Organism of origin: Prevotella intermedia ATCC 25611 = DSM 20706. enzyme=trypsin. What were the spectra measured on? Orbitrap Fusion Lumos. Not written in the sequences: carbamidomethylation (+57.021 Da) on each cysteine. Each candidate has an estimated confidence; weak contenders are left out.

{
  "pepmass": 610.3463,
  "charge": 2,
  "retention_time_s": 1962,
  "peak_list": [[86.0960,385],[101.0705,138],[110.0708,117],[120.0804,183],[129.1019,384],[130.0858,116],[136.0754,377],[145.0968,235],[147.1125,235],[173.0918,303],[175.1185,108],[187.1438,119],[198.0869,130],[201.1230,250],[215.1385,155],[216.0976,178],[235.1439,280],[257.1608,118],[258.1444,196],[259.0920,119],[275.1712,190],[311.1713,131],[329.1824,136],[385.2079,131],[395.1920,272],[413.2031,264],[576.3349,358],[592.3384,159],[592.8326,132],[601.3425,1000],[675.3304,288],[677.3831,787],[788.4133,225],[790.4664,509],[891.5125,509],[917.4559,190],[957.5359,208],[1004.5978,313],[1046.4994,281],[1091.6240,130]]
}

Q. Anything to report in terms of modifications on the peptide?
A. Modifications to report: none.

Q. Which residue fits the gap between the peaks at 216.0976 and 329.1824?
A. Spacing 113.0848 -> leucine or isoleucine (L/I), residue mass 113.0841.

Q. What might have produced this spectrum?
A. QSLTLTSTIQK
Certainty: 99%
Next best: none

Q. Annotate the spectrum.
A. prec-H2O++ 601.3425, y6+ 677.3831, y7+ 790.4664, y8+ 891.5125, Imm-L/I 86.0960, y1-H2O+ 129.1019, y5+ 576.3349, y9+ 1004.5978, b4-NH3+ 413.2031, int(SL) 201.1230, y1+ 147.1125, y2-NH3+ 258.1444, y2+ 275.1712, b2+ 216.0976, int(LT) 215.1385, a1+ 101.0705, b3+ 329.1824, b3-H2O+ 311.1713, b2-H2O+ 198.0869, y10+ 1091.6240, int(LT-CO) 187.1438, y2-H2O+ 257.1608, y1-NH3+ 130.0858
Likely co-fragmented peptide: TAEEIEELER (2+), giving b2+ 173.0918, y1+ 175.1185, y5+ 675.3304, y6+ 788.4133, y7+ 917.4559, y8+ 1046.4994